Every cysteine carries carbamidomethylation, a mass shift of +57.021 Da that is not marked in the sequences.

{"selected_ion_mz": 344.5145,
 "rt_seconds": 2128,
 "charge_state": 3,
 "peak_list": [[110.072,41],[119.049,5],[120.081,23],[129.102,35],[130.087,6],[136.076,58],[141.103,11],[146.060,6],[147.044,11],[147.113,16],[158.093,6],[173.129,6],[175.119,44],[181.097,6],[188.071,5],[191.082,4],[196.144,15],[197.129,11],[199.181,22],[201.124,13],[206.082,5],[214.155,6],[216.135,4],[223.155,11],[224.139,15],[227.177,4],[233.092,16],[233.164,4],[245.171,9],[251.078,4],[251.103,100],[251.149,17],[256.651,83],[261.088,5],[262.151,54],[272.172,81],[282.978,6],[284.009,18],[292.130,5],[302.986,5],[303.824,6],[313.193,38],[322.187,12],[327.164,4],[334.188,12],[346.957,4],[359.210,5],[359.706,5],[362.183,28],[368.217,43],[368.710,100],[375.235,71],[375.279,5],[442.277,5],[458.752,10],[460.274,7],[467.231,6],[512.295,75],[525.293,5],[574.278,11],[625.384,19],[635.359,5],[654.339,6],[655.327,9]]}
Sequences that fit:
  DYQLHISR [99%]
Chemical formula: C45H70N14O14 | Calculated monoisotopic mass: 1030.5196 Da | Bonds covered: 6 of 7 | Species: Homo sapiens | Neutral mass: 1030.522 Da | Stretches of unproven order: Y2-Q3
Marked peaks: 110.072 is H immonium, 136.076 is Y immonium, 158.093 is y1-NH3, 173.129 is int. IS-CO, 175.119 is y1, 201.124 is int. IS, 223.155 is int. LH-CO, 251.103 is a2, 251.149 is int. LH, 256.651 is y4²⁺, 261.088 is b2-H2O, 262.151 is y2, 292.130 is int. YQ, 313.193 is y5²⁺, 368.217 is y6-H2O²⁺, 368.710 is y6-NH3²⁺, 375.235 is y3, 458.752 is y7²⁺, 512.295 is y4, 625.384 is y5

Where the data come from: Taxon: Homo sapiens. The proteins were cleaved with trypsin. Fragmentation used: HCD.